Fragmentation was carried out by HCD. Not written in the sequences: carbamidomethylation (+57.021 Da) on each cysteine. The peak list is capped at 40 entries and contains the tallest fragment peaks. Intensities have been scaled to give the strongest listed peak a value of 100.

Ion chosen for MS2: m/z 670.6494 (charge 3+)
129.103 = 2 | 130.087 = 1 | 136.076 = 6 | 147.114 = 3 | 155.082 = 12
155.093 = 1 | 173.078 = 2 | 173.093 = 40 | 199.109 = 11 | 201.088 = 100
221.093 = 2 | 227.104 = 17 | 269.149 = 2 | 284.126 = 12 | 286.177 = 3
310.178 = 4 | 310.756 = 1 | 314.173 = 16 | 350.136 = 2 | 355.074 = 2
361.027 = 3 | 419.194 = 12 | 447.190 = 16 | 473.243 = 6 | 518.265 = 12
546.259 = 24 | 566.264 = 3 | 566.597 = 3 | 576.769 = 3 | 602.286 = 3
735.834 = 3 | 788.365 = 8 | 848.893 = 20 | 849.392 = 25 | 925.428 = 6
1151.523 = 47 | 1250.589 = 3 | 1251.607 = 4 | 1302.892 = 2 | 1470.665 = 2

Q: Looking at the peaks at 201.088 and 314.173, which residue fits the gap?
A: Gap 113.085: leucine or isoleucine (L/I), residue mass 113.084.

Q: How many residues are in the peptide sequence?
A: Residue count: 16.

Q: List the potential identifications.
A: AEIPEGYVPEHWEYYK, probability 99%

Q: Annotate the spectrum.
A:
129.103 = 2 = y1-H2O | 130.087 = 1 = y1-NH3 | 136.076 = 6 = immonium Y | 147.114 = 3 = y1 | 155.082 = 12 = unassigned
155.093 = 1 = unassigned | 173.078 = 2 = unassigned | 173.093 = 40 = a2 | 199.109 = 11 = int(PE-CO) | 201.088 = 100 = b2
221.093 = 2 = int(GY) | 227.104 = 17 = int(PE) | 269.149 = 2 = unassigned | 284.126 = 12 = int(PEG) | 286.177 = 3 = a3
310.178 = 4 = y2 | 310.756 = 1 = unassigned | 314.173 = 16 = b3 | 350.136 = 2 = int(EGY) | 355.074 = 2 = unassigned
361.027 = 3 = unassigned | 419.194 = 12 = unassigned | 447.190 = 16 = int(PEGY) | 473.243 = 6 = y3 | 518.265 = 12 = unassigned
546.259 = 24 = int(PEGYV) | 566.264 = 3 = y13^3 | 566.597 = 3 = y13^3 M+1 | 576.769 = 3 = unassigned | 602.286 = 3 = y4
735.834 = 3 = y11^2 | 788.365 = 8 = y5 | 848.893 = 20 = y13^2 | 849.392 = 25 = y13^2 M+1 | 925.428 = 6 = y6
1151.523 = 47 = y8 | 1250.589 = 3 = y9 | 1251.607 = 4 = unassigned | 1302.892 = 2 = unassigned | 1470.665 = 2 = y11